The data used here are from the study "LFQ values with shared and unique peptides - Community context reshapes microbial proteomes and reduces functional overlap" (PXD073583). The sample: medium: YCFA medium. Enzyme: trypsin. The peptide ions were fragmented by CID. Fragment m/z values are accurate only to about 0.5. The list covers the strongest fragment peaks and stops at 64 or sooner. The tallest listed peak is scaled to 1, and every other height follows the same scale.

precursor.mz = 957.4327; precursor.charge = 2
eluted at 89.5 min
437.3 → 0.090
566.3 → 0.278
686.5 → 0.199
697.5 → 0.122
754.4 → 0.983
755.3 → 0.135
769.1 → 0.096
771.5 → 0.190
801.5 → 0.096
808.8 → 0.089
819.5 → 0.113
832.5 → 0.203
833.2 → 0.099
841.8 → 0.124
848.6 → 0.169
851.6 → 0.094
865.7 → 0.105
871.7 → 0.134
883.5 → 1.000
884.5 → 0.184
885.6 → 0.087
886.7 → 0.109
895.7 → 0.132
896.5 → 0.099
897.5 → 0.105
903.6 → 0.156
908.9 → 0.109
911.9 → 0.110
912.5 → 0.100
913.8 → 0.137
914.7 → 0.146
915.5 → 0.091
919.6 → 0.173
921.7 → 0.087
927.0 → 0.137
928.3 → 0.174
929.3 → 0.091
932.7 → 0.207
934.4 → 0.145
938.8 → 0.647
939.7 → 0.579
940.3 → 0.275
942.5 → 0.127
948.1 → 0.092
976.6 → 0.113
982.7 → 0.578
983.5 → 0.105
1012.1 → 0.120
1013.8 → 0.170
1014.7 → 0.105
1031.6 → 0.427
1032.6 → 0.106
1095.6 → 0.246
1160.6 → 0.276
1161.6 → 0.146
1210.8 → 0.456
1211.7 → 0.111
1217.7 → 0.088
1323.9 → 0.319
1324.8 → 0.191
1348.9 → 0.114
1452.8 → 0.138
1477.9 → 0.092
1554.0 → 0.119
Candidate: TMQTELDLVEGMEFDR
Confidence: very high
Alternatives: none in contention
Modifications: none
Formula: C80H128N20O30S2
Calculated mass: 1912.8547 Da
Bonds covered: 10 of 15
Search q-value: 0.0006
Source protein: Chaperonin GroEL (groEL, A0A1M5YVS5)
Protein positions: 180-195
Organism: Butyrivibrio fibrisolvens
Observed mass: 1912.851 Da
Order not fixed by the main ion series: T1-T4, F14-R16
Labelled peaks: 883.5 -> y7 | 754.4 -> y6 | 982.7 -> y8 | 1210.8 -> y10 | 1031.6 -> b9 | 1323.9 -> y11 | 566.3 -> y4 | 1160.6 -> b10 | 1095.6 -> y9 | 1324.8 -> y11 isotope | 884.5 -> y7 isotope | 1161.6 -> b10 isotope | 1452.8 -> y12 | 755.3 -> y6 isotope | 697.5 -> y5 | 819.5 -> b7 | 1211.7 -> y10 isotope | 1032.6 -> b9 isotope | 983.5 -> y8 isotope | 801.5 -> b7-H2O | 437.3 -> y3 | 1217.7 -> b11